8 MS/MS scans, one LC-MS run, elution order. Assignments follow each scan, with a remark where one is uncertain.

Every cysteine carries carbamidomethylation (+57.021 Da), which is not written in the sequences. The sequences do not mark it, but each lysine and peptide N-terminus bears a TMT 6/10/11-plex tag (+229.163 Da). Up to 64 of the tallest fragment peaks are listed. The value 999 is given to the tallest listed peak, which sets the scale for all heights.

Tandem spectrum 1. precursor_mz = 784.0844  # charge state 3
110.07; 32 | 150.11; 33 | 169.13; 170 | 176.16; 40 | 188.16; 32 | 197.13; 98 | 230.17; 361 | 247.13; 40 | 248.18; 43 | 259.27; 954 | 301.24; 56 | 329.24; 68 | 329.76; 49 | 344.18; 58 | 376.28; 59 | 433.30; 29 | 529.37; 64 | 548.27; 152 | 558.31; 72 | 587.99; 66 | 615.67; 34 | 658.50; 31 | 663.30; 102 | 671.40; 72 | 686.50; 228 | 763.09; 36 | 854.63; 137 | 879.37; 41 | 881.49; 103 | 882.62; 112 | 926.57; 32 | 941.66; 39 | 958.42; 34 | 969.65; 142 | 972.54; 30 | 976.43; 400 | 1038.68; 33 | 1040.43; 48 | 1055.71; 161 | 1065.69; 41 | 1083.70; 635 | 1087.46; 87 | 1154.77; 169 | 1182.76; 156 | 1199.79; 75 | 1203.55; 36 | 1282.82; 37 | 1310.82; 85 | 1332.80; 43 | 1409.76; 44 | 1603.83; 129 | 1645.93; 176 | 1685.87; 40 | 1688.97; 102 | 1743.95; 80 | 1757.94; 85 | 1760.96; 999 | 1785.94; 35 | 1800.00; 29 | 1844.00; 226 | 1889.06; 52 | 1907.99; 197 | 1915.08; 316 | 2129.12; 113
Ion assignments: 247.13 is y2 +VE, 344.18 is y3 +P, 1040.43 is y9, 329.24 is b1 +V, 686.50 is b2 +K, 882.62 is b4 +PV, 969.65 is b5 +S, 1083.70 is b6 +N, 1182.76 is b7 +V, 1310.82 is b8 +Q, 1645.93 is b11 +PTD[+21.9819], 1760.96 is b12 +D, 1907.99 is b13 +M[+15.9949], 879.37 is y8-CH4SO, 976.43 is y9-CH4SO, 1203.55 is y11-CH4SO, 433.30 is b4-NH3++, 1065.69 is b6-H2O, 1743.95 is b12-NH3, 1844.00 is b13-CH4SO, 301.24 is a1, 658.50 is a2, 854.63 is a4, 941.66 is a5, 1055.71 is a6, 1154.77 is a7, 1282.82 is a8, 230.17 is tag ion
What it could be:
1. VKPVSNVQPTDDM[+15.9949]VPVE + a sodium ion in place of a proton (+21.982 Da) (site open) (prob. 90%)

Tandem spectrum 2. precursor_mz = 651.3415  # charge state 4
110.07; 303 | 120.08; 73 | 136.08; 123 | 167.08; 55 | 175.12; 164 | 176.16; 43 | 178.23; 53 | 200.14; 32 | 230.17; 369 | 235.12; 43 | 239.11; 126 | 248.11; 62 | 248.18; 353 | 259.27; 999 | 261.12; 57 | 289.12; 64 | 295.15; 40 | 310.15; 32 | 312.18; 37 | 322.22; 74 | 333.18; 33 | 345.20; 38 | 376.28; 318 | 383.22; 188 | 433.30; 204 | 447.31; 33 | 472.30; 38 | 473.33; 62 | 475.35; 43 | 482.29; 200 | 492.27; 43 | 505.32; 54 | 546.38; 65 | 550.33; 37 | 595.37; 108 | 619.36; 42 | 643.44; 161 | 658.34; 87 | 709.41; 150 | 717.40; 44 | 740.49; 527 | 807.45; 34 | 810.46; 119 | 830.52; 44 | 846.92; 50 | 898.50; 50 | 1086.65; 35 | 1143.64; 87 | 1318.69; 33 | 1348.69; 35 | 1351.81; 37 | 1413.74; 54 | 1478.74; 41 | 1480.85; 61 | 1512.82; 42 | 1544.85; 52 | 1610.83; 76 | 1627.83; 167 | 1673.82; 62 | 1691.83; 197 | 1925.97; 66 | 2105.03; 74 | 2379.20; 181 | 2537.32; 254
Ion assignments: 175.12 is y1 +R, 312.18 is y2 +H, 383.22 is y3 +A, 482.29 is y4 +V, 595.37 is y5 +L, 709.41 is y6 +N, 810.46 is y7 +T, 1348.69 is b10, 1691.83 is b13 +EVD, 295.15 is y2-NH3, 1413.74 is b11-CH4SO, 1512.82 is b12-CH4SO, 1627.83 is b13-CH4SO, 1673.82 is b13-H2O, 110.07 is Imm-H, 230.17 is tag ion
What it could be:
1. HTAPHVTLM[+15.9949]DEVDVTNLVAHR at M+2 (prob. 98%)
Calculated monoisotopic mass: 2599.3380 Da

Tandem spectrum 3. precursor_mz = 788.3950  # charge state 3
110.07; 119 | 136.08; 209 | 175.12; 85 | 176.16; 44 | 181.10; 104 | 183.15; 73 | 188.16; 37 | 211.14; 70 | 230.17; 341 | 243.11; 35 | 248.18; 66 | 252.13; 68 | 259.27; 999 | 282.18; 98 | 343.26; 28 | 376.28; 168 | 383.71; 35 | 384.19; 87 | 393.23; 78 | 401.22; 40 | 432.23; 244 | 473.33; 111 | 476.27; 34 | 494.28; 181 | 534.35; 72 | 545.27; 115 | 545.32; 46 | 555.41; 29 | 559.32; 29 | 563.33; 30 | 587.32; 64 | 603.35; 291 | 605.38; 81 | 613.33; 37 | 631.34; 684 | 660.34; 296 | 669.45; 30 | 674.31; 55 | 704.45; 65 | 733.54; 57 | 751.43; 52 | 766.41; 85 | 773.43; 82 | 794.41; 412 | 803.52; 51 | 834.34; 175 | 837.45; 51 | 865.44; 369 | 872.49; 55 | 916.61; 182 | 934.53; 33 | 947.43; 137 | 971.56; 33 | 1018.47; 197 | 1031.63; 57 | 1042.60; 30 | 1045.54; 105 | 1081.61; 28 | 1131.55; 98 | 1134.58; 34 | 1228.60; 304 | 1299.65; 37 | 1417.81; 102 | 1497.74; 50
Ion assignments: 175.12 is y1 +R, 401.22 is y3 +PE, 545.27 is y5 +GS, 674.31 is y6 +E, 834.34 is y7 +C, 947.43 is y8 +I, 1018.47 is y9 +A, 1131.55 is y10 +L, 1228.60 is y11 +P, 1299.65 is y12 +A, 1497.74 is y14 +PT, 393.23 is b1 +Y, 494.28 is b2 +T, 631.34 is b3 +H, 794.41 is b4 +Y, 865.44 is b5 +A, 1134.58 is b8 +PTA, 384.19 is y3-NH3, 476.27 is b2-H2O, 613.33 is b3-H2O, 1045.54 is b7-H2O, 603.35 is a3, 766.41 is a4, 837.45 is a5, 183.15 is int(PL-CO), 211.14 is int(PL), 282.18 is int(APL), 110.07 is Imm-H, 136.08 is Imm-Y, 230.17 is tag ion
What it could be:
1. YTHYAPTAPLAICEGSPER at M+1 (prob. 99%)
Calculated monoisotopic mass: 2361.1626 Da

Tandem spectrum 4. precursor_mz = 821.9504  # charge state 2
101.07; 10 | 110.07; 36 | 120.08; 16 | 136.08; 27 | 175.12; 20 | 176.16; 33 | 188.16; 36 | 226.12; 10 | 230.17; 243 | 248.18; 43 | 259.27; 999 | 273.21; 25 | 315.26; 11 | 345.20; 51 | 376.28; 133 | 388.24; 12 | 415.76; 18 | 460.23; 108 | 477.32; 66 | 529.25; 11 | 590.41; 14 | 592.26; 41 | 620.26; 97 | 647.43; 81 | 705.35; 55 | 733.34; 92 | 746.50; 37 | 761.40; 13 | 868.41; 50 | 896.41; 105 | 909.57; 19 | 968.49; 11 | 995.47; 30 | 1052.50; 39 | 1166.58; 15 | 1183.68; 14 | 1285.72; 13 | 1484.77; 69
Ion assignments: 376.28 is y1 +K, 477.32 is y2 +T, 590.41 is y3 +I, 647.43 is y4 +G, 746.50 is y5 +V, 909.57 is y6 +Y, 345.20 is b1 +D, 460.23 is b2 +D, 620.26 is b3 +C, 733.34 is b4 +L, 896.41 is b5 +Y, 995.47 is b6 +V, 1052.50 is b7 +G, 592.26 is a3, 705.35 is a4, 868.41 is a5, 136.08 is Imm-Y, 230.17 is tag ion
What it could be:
1. DDCLYVGITK at M+1 (prob. 99%)
Calculated monoisotopic mass: 1640.8849 Da

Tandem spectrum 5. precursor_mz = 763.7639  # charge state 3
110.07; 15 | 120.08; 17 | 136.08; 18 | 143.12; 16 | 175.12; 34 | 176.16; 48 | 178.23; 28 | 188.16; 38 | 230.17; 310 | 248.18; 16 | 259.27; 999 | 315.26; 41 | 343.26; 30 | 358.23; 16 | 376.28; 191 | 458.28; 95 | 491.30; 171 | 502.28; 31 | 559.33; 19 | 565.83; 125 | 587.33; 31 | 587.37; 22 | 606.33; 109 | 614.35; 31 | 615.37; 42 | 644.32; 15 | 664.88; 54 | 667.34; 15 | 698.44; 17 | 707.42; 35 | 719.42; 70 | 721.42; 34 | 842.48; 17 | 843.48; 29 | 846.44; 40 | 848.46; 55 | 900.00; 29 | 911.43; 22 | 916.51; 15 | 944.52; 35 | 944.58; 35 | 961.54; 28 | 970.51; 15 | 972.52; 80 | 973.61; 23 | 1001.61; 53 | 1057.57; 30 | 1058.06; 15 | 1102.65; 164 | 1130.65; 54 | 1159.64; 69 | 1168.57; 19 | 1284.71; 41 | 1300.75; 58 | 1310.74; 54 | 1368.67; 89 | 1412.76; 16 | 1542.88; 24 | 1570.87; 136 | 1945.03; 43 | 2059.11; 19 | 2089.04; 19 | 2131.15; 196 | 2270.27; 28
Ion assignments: 376.28 is y1 +K, 491.30 is y2 +D, 606.33 is y3 +N[+0.9840], 719.42 is y4 +L, 848.46 is y5 +E, 961.54 is y6 +L, 1159.64 is y8 +PT, 916.51 is y12++, 343.26 is b1 +L, 458.28 is b2 +D, 587.33 is b3 +E, 944.58 is b4 +K, 1001.61 is b5 +G, 1130.65 is b6 +E, 565.83 is b6++, 614.35 is b7++ +P, 664.88 is b8++ +T, 721.42 is b9++ +L, 1570.87 is b10 +E, 842.48 is b11++ +L, 900.00 is b12++ +N[+0.9840], 944.52 is y6-NH3, 843.48 is y11-NH3++, 1310.74 is b8-H2O, 315.26 is a1, 559.33 is a3, 973.61 is a5, 1102.65 is a6, 1542.88 is a10, 230.17 is tag ion
What it could be:
1. LDEKGEPTLELN[+0.9840]DK (prob. 99%)
Calculated monoisotopic mass: 2288.2720 Da

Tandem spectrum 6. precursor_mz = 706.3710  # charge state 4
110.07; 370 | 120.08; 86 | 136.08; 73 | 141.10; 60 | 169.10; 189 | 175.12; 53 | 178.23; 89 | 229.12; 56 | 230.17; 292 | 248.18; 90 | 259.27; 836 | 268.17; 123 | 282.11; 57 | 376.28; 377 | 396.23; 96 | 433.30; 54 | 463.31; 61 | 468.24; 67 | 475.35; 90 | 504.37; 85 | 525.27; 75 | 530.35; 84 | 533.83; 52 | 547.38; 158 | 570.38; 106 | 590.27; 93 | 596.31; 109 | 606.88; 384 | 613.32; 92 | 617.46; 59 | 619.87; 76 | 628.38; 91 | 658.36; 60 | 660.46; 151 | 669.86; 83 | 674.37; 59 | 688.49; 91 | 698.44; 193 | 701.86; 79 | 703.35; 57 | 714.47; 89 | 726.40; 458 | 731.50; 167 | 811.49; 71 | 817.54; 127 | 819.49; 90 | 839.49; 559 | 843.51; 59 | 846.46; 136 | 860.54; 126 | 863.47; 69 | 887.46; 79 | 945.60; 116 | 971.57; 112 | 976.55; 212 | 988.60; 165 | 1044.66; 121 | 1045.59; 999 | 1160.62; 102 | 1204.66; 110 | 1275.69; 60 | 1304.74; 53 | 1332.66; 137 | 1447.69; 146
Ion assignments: 175.12 is y1 +R, 819.49 is y5, 1045.59 is y7 +PE, 1160.62 is y8 +D, 1332.66 is y10 +GD, 1447.69 is y11 +N[+0.9840], 613.32 is b3 +YYG, 726.40 is b4 +L, 839.49 is b5 +L, 976.55 is b6 +H, 1204.66 is b8 +VE, 1275.69 is b9 +A, 811.49 is a5, 701.86 is precursor-NH3++++, 110.07 is Imm-H, 136.08 is Imm-Y, 230.17 is tag ion
What it could be:
1. YYGLLHVEAVN[+0.9840]GDDPESAKER at M+1 (prob. 70%)
2. YYGLLHVEAVNGDDPESAKER at M+2 (prob. 20%)
A deamidated peptide is hard to tell from a heavier isotope of the unmodified one.

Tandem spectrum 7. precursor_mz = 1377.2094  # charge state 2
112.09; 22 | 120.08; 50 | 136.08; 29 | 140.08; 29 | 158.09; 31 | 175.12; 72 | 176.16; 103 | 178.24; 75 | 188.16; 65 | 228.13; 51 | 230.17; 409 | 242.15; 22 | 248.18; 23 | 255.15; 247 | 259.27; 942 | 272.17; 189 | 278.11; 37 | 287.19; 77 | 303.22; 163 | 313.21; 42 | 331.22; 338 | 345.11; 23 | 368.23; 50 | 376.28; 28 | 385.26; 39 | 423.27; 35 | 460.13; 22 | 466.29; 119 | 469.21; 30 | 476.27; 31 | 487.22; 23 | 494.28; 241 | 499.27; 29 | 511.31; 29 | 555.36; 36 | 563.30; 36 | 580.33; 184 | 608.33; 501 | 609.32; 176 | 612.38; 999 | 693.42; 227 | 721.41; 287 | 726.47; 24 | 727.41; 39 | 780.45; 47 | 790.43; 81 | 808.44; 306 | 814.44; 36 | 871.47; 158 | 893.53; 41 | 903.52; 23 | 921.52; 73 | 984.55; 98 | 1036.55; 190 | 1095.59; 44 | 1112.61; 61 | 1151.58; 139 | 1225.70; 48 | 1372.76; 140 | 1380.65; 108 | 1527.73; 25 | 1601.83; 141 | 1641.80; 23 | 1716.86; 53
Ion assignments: 175.12 is y1 +R, 272.17 is y2 +P, 385.26 is y3 +L, 555.36 is y5 +GL, 612.38 is y6 +G, 727.41 is y7 +D, 814.44 is y8 +S, 871.47 is y9 +G, 984.55 is y10 +I, 1112.61 is y11 +Q, 1225.70 is y12 +I, 1372.76 is y13 +F, 1601.83 is y16 +GGD, 1716.86 is y17 +N[+0.9840], 331.22 is b1 +T, 494.28 is b2 +Y, 608.33 is b3 +N, 721.41 is b4 +L, 808.44 is b5 +S, 921.52 is b6 +L, 1036.55 is b7 +D, 1151.58 is b8 +N[+0.9840], 1380.65 is b11 +GGD, 1527.73 is b12 +F, 158.09 is y1-NH3, 255.15 is y2-NH3, 368.23 is y3-NH3, 1095.59 is y11-NH3, 476.27 is b2-H2O, 790.43 is b5-H2O, 903.52 is b6-H2O, 303.22 is a1, 466.29 is a2, 580.33 is a3, 693.42 is a4, 780.45 is a5, 893.53 is a6, 228.13 is int(NL), 242.15 is int(IQ), 278.11 is int(YN), 345.11 is int(DN[+0.9840]GG), 112.09 is Imm-R-NH3, 120.08 is Imm-F, 136.08 is Imm-Y, 230.17 is tag ion
What it could be:
1. TYNLSLDN[+0.9840]GGDFIQIGSDGGLLPR at M+1 (prob. 90%)
Calculated monoisotopic mass: 2751.3918 Da

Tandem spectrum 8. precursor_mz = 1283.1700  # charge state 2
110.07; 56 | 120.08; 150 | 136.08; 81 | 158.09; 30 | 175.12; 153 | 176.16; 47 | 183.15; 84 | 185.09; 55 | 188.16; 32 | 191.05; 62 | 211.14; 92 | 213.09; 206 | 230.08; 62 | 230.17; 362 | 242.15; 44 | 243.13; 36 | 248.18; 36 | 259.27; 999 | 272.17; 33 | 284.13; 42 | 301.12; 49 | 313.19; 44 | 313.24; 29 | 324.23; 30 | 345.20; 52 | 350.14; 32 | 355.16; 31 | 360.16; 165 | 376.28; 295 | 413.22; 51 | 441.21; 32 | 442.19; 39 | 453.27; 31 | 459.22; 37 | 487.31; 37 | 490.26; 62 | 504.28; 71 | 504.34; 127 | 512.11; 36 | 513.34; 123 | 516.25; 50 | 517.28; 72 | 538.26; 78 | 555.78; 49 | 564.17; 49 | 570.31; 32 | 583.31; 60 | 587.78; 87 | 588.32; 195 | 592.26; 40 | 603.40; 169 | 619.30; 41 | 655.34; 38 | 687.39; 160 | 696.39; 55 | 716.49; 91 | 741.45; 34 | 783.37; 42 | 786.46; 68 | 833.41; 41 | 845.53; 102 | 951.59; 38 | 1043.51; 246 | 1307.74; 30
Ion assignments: 175.12 is y1 +R, 504.28 is y4 +TLD, 619.30 is y5 +D, 833.41 is y7 +VD, 345.20 is b1 +D, 517.28 is b3 +AT, 588.32 is b4 +A, 687.39 is b5 +V, 786.46 is b6 +V, 158.09 is y1-NH3, 1043.51 is y9-H2O, 570.31 is b4-H2O, 136.08 is Imm-Y, 230.17 is tag ion
What it could be:
1. DATAVVLGGYAVVGIDVDDTLDR at M+2 (prob. 90%)
Calculated monoisotopic mass: 2562.3380 Da

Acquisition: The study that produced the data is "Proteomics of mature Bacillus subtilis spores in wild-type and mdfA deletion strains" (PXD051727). This sample is of Bacillus subtilis PY79 origin. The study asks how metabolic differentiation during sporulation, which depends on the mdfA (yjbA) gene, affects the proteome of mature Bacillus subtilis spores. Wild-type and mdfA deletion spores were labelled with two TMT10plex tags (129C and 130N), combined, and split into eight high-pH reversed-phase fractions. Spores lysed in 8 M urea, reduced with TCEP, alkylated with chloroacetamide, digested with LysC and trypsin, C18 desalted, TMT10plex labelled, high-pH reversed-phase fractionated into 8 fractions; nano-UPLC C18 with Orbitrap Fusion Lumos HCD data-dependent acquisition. Experimental condition: strain: PY79; material: mature spores; extract: high pH reversed-phase peptide fraction; fraction: 3. The digestion used trypsin.